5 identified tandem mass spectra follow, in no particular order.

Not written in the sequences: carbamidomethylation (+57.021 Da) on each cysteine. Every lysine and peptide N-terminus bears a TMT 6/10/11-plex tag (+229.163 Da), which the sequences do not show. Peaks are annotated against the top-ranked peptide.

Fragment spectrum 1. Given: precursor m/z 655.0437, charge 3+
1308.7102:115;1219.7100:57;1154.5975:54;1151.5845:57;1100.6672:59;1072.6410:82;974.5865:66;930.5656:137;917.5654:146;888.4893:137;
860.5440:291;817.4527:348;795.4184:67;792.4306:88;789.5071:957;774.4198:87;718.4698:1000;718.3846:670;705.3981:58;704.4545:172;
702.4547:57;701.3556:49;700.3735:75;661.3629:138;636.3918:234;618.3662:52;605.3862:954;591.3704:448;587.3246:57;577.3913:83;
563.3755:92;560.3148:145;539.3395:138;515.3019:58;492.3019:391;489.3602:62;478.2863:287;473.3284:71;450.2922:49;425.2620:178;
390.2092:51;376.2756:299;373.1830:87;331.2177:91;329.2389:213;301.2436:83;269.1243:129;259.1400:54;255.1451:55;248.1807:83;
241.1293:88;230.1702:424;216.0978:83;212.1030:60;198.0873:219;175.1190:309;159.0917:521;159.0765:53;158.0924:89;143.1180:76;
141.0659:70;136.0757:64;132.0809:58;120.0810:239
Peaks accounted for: 175.1190: y1 +R; 390.2092: y3 +NT; 560.3148: y5 +GL; 661.3629: y6 +T; 718.3846: y7 +G; 817.4527: y8 +V; 888.4893: y9 +A; 329.2389: b1 +V; 492.3019: b2 +Y; 605.3862: b3 +L; 718.4698: b4 +L; 789.5071: b5 +A; 860.5440: b6 +A; 917.5654: b7 +G; 974.5865: b8 +G; 158.0924: y1-NH3; 259.1400: y2-NH3; 373.1830: y3-NH3; 700.3735: y7-H2O; 701.3556: y7-NH3; 301.2436: a1; 577.3913: a3; 141.0659: int(GT-H2O); 159.0765: int(GT); 198.0873: int(NT-H2O); 216.0978: int(NT); 136.0757: Imm-Y; 230.1702: cleaved tag
Sequence: VYLLAAGGTAVGTGLNTR
Assignment confidence: 99%
Error: -0.4 ppm
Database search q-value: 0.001
Order not fixed by the main ion series: G14-L15, N16-T17

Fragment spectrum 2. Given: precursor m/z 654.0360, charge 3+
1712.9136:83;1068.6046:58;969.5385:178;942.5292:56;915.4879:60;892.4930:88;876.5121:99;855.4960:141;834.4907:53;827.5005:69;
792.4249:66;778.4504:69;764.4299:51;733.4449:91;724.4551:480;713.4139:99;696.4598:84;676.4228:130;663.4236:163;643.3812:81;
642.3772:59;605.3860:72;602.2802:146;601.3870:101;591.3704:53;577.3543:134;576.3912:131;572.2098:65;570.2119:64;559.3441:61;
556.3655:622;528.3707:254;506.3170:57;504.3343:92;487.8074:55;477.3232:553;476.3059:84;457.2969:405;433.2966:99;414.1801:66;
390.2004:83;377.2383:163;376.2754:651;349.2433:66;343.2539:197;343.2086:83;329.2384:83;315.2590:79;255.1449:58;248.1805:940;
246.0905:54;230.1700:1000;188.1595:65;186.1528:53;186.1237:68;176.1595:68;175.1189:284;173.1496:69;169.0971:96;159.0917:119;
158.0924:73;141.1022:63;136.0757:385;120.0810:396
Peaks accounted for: 376.2754: y1 +K; 477.3232: y2 +T; 576.3912: y3 +V; 663.4236: y4 +S; 778.4504: y5 +D; 892.4930: y6 +N; 343.2539: b1 +L; 457.2969: b2 +N; 556.3655: b3 +V; 724.4551: b5 +PA; 855.4960: b6 +M; 969.5385: b7 +N; 1068.6046: b8 +V; 315.2590: a1; 528.3707: a3; 696.4598: a5; 827.5005: a6; 414.1801: int(PAMN); 230.1700: cleaved tag
Sequence: LNVPAMNVNDSVTK
Assignment confidence: 99%
Error: -0.2 ppm
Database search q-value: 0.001
Order not fixed by the main ion series: P4-A5

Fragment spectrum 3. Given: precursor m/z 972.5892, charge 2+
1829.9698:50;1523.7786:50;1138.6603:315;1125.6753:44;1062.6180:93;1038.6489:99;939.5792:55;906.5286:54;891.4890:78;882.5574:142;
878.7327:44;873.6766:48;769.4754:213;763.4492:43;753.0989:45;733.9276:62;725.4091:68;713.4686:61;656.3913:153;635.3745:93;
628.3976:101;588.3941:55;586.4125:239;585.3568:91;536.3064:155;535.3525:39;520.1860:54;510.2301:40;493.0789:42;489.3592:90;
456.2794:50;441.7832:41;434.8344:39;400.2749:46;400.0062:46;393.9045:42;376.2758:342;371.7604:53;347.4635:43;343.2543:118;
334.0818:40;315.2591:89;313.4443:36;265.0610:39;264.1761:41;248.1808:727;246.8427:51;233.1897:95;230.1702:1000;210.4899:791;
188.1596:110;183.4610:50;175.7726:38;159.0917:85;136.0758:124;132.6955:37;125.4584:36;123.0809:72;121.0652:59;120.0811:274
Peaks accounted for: 376.2758: y1 +K; 536.3064: y2 +C; 635.3745: y3 +V; 906.5286: y6 +SLA; 1062.6180: y8 +GV; 343.2543: b1 +L; 400.2749: b2 +G; 585.3568: b4 +AN; 656.3913: b5 +A; 769.4754: b6 +I; 882.5574: b7 +L; 939.5792: b8 +G; 1038.6489: b9 +V; 1125.6753: b10 +S; 315.2591: a1; 628.3976: a5; 230.1702: cleaved tag
Sequence: LGANAILGVSLAVCK
Assignment confidence: 99%
Error: -0.3 ppm
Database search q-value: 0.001
Order not fixed by the main ion series: A3-N4, L11-A12

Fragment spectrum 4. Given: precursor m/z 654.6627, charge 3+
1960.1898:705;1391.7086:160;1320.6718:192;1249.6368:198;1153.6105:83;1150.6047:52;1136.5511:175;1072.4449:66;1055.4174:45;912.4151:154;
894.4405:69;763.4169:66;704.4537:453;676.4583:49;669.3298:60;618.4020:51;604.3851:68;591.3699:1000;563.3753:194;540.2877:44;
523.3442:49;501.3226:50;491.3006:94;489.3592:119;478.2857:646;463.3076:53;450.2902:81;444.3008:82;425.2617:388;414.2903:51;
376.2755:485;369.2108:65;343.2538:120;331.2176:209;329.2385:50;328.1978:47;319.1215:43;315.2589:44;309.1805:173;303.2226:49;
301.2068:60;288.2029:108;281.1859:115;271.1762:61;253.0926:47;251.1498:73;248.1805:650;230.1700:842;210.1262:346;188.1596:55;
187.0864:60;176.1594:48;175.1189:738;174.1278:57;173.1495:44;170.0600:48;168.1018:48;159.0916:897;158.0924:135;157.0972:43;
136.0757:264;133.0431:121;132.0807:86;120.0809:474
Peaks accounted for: 175.1189: y1 +R; 288.2029: y2 +L; 425.2617: y3 +H; 540.2877: y4 +D; 669.3298: y5 +E; 912.4151: y7 +NE; 1072.4449: y8 +C; 331.2176: b1 +T; 478.2857: b2 +F; 591.3699: b3 +L; 704.4537: b4 +I; 894.4405: b12^2; 158.0924: y1-NH3; 271.1762: y2-NH3; 1055.4174: y8-NH3; 303.2226: a1; 450.2902: a2; 563.3753: a3; 676.4583: a4; 251.1498: int(HL); 253.0926: int(DH); 120.0809: Imm-F; 133.0431: Imm-C(cam); 159.0916: Imm-W; 230.1700: cleaved tag
Sequence: TFLIWCNEEDHLR
Assignment confidence: 99%
Error: -0.3 ppm
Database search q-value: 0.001
Order not fixed by the main ion series: N7-E8

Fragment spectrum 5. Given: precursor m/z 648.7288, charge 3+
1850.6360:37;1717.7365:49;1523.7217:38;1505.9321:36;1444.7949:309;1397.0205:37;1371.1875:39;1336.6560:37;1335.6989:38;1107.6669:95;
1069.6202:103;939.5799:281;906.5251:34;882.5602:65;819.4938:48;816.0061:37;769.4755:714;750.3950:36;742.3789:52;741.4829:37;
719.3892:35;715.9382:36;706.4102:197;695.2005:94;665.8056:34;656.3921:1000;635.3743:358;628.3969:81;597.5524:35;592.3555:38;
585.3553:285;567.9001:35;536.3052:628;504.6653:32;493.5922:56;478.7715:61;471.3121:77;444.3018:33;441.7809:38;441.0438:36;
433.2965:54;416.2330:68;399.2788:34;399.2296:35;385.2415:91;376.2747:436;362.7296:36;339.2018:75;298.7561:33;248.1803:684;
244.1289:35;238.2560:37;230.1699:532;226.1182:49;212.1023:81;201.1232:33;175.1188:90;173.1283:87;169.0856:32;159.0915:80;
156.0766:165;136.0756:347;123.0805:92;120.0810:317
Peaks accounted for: 376.2747: y1 +K; 536.3052: y2 +C; 635.3743: y3 +V; 706.4102: y4 +A; 819.4938: y5 +L; 906.5251: y6 +S; 471.3121: b3 +LGA; 585.3553: b4 +N; 656.3921: b5 +A; 769.4755: b6 +I; 882.5602: b7 +L; 939.5799: b8 +G; 1107.6669: b10-H2O; 628.3969: a5; 741.4829: a6; 173.1283: int(SL-CO); 201.1232: int(SL); 226.1182: int(GVS-H2O); 244.1289: int(GVS); 230.1699: cleaved tag
Sequence: LGANAILGVSLAVCK
Assignment confidence: 99%
Error: +0.1 ppm
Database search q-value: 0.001
Order not fixed by the main ion series: L1-A3

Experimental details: The proteins were cleaved with trypsin. The measurements were made on Q Exactive. Where isotope peaks gave a fragment's charge, it was converted to its singly charged m/z.